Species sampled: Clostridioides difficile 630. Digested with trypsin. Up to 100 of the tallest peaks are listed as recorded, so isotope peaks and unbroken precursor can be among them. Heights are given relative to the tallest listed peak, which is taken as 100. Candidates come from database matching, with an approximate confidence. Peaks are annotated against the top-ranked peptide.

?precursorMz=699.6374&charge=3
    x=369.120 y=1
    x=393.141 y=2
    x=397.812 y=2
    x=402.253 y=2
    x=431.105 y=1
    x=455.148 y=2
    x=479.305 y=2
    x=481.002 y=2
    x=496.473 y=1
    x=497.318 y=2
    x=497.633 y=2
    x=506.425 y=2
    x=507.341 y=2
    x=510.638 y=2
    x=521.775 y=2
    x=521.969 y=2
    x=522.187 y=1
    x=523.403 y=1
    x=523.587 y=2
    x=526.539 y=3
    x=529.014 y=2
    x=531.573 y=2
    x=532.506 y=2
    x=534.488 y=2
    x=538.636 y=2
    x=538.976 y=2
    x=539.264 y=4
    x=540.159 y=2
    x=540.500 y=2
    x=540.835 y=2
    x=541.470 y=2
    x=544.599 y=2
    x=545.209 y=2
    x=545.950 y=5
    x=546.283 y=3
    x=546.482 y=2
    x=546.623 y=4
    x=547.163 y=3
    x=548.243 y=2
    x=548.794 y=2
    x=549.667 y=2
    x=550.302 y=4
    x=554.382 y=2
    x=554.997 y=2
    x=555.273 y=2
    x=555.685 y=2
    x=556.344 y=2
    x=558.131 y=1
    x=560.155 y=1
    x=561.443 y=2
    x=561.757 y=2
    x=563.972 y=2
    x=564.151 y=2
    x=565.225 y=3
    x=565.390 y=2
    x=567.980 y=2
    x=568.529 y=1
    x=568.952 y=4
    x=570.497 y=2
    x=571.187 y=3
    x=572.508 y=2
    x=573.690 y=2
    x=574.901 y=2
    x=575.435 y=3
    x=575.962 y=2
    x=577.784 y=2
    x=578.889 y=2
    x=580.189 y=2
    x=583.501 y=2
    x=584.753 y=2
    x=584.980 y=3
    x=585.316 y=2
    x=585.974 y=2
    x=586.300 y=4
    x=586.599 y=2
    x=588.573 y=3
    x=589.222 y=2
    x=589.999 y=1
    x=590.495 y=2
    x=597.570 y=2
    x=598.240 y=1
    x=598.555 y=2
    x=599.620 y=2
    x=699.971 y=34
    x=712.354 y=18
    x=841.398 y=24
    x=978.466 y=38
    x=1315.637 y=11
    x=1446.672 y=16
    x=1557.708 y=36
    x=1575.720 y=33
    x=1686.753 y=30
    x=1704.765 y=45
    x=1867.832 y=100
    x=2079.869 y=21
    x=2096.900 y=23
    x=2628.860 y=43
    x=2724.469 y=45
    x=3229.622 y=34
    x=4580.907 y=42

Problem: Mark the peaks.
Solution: 712.354 -> y6, 841.398 -> y7 +E, 978.466 -> y8 +H, 539.264 -> y9^2 +V, 1315.637 -> y11 +TH, 1446.672 -> y12 +M, 1575.720 -> y13 +E, 1704.765 -> y14 +E, 1867.832 -> y15 +Y, 393.141 -> b3 +NDY, 522.187 -> b4 +E, 1557.708 -> y13-18, 1686.753 -> y14-18, 2096.900 -> p

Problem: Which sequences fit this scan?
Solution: NDYEEMTHVHEYSESVK
How sure: almost certain, 99%

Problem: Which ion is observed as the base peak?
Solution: m/z 1867.832 represents y15, namely the last 15 residues (YEEMTHVHEYSESVK), charge 1+.

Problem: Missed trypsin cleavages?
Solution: Missed cleavages: none.

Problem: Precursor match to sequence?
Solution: theoretical_mz=699.6337; error=+5.3 ppm.